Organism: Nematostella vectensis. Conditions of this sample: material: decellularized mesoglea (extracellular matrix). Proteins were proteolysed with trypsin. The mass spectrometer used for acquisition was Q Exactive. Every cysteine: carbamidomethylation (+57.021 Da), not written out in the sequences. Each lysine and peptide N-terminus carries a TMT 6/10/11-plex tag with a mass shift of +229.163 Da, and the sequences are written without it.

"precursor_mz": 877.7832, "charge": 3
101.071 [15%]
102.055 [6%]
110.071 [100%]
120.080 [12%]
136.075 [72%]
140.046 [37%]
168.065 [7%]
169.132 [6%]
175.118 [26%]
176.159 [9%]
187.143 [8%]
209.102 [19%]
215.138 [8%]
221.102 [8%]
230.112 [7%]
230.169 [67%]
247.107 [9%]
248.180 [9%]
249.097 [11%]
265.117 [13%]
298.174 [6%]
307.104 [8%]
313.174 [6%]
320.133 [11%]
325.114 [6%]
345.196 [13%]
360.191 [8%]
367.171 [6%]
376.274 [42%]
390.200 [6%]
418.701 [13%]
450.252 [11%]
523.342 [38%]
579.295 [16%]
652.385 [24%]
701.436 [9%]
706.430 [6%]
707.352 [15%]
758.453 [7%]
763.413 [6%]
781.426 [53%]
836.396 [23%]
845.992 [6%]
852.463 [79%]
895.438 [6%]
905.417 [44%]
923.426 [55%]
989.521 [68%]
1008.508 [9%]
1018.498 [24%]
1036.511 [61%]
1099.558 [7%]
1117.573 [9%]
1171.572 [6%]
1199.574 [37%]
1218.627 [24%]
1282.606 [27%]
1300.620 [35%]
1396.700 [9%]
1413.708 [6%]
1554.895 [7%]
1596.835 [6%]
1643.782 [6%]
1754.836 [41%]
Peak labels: 376.274 y1; 523.342 y2; 652.385 y3; 781.426 y4; 852.463 y5; 989.521 y6; 1117.573 y7; 1218.627 y8; 450.252 b2; 579.295 b3; 707.352 b4; 836.396 b5; 923.426 b6; 1036.511 b7; 1199.574 b8; 1300.620 b9; 1413.708 b10; 763.413 y4-H2O; 905.417 b6-H2O; 1018.498 b7-H2O; 1282.606 b9-H2O; 895.438 a6; 1171.572 a8; 187.143 int. TI-CO; 209.102 int. HA; 215.138 int. TI; 230.112 int. TQ; 247.107 int. YT-H2O; 265.117 int. YT; 367.171 int. TQH; 101.071 Imm-Q; 102.055 Imm-E; 110.071 Imm-H; 120.080 Imm-F; 136.075 Imm-Y; 230.169 whole tag
Top hit: GYEQESLYTITQHAEEFK 99%
Formula: C113[13C]8H181N25[15N]2O38
Theoretical neutral mass: 2630.3270 Da
Intensity explained: 78%
Bonds covered: 16 of 17
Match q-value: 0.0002
Observed mass: 2630.328 Da
Order not shown by the fragments: G1-Y2